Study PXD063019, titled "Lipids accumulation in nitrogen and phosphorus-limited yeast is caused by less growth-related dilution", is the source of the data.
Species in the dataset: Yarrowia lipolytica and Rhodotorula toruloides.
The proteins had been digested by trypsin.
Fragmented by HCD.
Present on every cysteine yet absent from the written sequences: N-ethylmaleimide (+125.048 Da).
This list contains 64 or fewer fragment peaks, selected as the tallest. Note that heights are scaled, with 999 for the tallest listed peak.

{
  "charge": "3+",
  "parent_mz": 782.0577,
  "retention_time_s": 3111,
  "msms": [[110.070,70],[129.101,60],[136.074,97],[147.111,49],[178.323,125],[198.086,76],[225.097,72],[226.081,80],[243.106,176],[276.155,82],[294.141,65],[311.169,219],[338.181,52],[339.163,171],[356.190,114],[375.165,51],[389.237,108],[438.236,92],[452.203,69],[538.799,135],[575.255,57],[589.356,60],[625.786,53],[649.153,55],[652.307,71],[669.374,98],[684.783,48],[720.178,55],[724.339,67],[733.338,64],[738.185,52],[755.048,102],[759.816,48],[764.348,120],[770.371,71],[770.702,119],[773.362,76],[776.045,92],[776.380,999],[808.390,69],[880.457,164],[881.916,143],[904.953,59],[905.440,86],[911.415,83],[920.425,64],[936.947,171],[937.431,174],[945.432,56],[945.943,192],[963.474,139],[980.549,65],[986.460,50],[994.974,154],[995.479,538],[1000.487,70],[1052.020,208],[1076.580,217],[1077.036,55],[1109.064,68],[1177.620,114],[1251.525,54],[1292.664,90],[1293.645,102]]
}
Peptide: QNIVQM(ox)NHADTPVYQTVIEK
Match confidence: 0.90
Modified residues: oxidation on M6
Elemental formula: C101H162N28O34S
Precursor mass error: -0.7 ppm
Bond coverage: 11 of 19
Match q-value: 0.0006
Observed mass: 2343.151 Da
Ions assigned: 110.070 = imm H, 129.101 = y1-H2O, 136.074 = imm Y, 147.111 = y1, 225.097 = b2-H2O, 226.081 = b2-NH3, 243.106 = b2, 276.155 = y2, 338.181 = b3-H2O, 339.163 = b3-NH3, 356.190 = b3, 375.165 = int VQM(ox), 389.237 = y3, 438.236 = b4-NH3, 538.799 = y9^2+, 575.255 = b10-H2O^2+, 589.356 = y5, 625.786 = b11-H2O^2+, 724.339 = b13-NH3^2+, 776.045 = precursor-H2O^3+, 776.380 = precursor-NH3^3+, 880.457 = y7, 920.425 = b16-NH3^2+, 936.947 = y16-NH3^2+, 945.432 = y16^2+, 986.460 = y17-NH3^2+, 994.974 = y17^2+, 1076.580 = y9, 1177.620 = y10, 1251.525 = b11-NH3, 1292.664 = y11